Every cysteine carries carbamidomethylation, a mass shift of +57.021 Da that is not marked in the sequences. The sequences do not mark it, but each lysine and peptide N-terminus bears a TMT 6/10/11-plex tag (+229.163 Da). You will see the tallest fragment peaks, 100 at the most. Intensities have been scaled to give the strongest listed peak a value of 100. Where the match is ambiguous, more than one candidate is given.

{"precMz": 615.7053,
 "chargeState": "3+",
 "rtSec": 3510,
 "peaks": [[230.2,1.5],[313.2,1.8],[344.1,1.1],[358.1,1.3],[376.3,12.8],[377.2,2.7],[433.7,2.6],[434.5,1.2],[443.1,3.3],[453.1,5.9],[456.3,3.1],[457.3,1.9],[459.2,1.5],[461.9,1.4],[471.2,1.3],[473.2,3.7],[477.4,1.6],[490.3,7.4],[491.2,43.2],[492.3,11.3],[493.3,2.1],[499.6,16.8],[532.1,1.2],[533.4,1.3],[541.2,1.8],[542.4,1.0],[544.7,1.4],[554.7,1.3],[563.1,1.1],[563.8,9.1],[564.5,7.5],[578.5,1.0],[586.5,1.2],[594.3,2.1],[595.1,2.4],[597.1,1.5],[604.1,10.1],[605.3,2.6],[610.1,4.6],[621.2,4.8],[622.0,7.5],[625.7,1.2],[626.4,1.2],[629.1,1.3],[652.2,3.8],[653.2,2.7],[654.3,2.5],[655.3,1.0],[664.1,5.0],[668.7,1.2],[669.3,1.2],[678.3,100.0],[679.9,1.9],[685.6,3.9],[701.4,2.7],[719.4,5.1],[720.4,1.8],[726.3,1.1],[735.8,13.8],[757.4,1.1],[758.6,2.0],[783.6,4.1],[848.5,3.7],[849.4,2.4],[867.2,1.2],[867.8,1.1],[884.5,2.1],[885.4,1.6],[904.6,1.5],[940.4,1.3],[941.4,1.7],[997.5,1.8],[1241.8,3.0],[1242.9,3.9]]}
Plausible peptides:
1. IVVLETLEDIDK	0.99
Molecular formula: C78[13C]8H147N15[15N]2O26; Calculated monoisotopic mass: 1844.0912 Da; Mass error: +1.5 ppm; Matched intensity: 66%; Bonds covered: 7 of 11; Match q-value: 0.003; Protein match: Reticulocalbin-1 (RCN1, Q15293); Taxon: Homo sapiens; Measured neutral mass: 1844.094 Da; Specificity: one end was not made by the enzyme
Annotation: 678.3 = b10^2+, 491.2 = y2, 499.6 = b7^2+, 735.8 = b11^2+, 376.3 = y1, 492.3 = y2 13C, 604.1 = y3, 563.8 = b8^2+, 719.4 = y4, 783.6 = b5, 848.5 = y5, 1241.8 = b9, 377.2 = y1 13C, 701.4 = y4-H2O, 605.3 = y3 13C, 849.4 = y5 13C, 884.5 = b6, 720.4 = y4 13C

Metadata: This one is from Homo sapiens. Protein digestion was performed with trypsin. MS instrument: Orbitrap Fusion | fragmentation: CID. Fragment m/z values are accurate only to about 0.5.